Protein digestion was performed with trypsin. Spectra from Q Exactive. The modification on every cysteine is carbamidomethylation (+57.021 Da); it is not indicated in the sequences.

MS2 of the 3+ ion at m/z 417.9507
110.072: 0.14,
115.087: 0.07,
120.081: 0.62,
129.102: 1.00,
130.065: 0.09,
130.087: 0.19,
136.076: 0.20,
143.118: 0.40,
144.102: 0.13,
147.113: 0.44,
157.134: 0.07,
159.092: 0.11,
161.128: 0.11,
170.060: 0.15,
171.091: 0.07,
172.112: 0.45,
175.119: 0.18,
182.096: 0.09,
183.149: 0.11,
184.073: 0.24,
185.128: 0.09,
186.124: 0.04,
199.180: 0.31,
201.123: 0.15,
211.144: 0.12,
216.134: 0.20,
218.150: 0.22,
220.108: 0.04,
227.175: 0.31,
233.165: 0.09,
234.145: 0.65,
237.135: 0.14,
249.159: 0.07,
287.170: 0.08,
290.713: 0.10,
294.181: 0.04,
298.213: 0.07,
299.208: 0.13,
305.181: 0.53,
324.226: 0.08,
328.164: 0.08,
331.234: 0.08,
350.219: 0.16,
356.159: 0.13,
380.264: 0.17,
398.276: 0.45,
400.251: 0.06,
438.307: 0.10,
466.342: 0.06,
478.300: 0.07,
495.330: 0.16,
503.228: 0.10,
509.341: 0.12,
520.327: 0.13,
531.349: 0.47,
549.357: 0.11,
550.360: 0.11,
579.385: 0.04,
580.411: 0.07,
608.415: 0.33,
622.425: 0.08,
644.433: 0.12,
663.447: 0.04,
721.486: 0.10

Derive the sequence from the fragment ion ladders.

The precursor at m/z 417.9507 with charge 3+ has a neutral mass of 1250.830 Da.

y ladder as read from the C-terminus, with water plus a proton (19.018) as the base:
y1 147.113: +128.095 = K
y2 234.145: +87.032 = S
y3 305.181: +71.036 = A
y5 531.349: +226.168 = possibly L/I + L/I
y6 644.433: +113.084 = L/I
What is left from the last y ion to MH+: 607.40 = a gap that this step does not resolve

b series, reading in from the N-terminus, initial value a proton (1.007):
b(n) 299.208: +298.201 = a gap that this step does not resolve
b(n) 398.276: +99.068 = V
b(n) 495.330: +97.054 = P
b(n) 608.415: +113.085 = L/I

Putting the steps together: <gap 298.201>VPLL<gap 226.168>ASK. This is not a full sequence. Each L may be isoleucine.

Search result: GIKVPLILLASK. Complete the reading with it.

Gap 298.201 -> GIK (298.200)
Gap 226.168 -> LL (226.168)
Its calculated mass is 1250.833 Da, and the precursor gives 1250.830.

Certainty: secure
Peak annotations: 147.113: y1 | 234.145: y2 | 305.181: y3 | 531.349: y5 | 644.433: y6 | 299.208: b3 | 398.276: b4 | 495.330: b5 | 608.415: b6 | 129.102: y1-H2O | 130.087: y1-NH3 | 216.134: y2-H2O | 287.170: y3-H2O | 400.251: y4-H2O | 201.123: y4-NH3 2+ | 380.264: b4-H2O | 478.300: b5-NH3 | 143.118: a2 | 157.134: LA-CO internal | 183.149: PL-CO internal | 185.128: LA internal | 199.180: LI-CO internal | 211.144: PL internal | 227.175: LI internal | 298.213: LLA internal | 324.226: PLI internal | 438.307: IKVP internal